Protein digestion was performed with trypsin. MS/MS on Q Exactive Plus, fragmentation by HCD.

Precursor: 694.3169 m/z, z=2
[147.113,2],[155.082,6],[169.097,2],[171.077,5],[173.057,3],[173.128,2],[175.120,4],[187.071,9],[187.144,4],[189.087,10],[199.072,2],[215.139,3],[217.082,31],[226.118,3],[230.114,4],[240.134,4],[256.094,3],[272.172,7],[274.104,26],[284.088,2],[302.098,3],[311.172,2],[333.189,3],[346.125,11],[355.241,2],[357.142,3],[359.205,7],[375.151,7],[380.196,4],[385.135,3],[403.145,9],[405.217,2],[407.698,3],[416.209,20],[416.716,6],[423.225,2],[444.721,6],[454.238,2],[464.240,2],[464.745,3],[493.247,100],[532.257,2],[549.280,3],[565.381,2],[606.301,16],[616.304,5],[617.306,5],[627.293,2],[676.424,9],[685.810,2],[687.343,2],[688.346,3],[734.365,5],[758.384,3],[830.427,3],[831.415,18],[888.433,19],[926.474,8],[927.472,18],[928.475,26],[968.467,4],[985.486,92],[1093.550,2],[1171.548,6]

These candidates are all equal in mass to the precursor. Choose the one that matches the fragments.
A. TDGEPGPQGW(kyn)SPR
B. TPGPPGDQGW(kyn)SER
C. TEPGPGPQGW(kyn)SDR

Which one? A, TDGEPGPQGW(kyn)SPR. Tally of matched b and y ions: 16 for A, 1 for B and 1 for C.

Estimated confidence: 90%
Matched peaks: y1 (175.120), y2 (272.172), y3 (359.205), y4 (549.280), y5 (606.301), y6 (734.365), y7 (831.415), y7++ (416.209), y8 (888.433), y8++ (444.721), y9 (985.486), y9++ (493.247), y11 (1171.548), b2 (217.082), b3 (274.104), b4 (403.145), y4-NH3 (532.257), y7-NH3++ (407.698), y9-NH3 (968.467), b2-H2O (199.072), b3-H2O (256.094), b4-H2O (385.135), a2 (189.087), a4 (375.151), p-NH3++ (685.810), int PG (155.082), int DG (173.057), int GE (187.071), int PQ (226.118), int DGE-H2O (284.088), int DGE (302.098), int PGPQ (380.196), int PGPQGW(kyn) (627.293)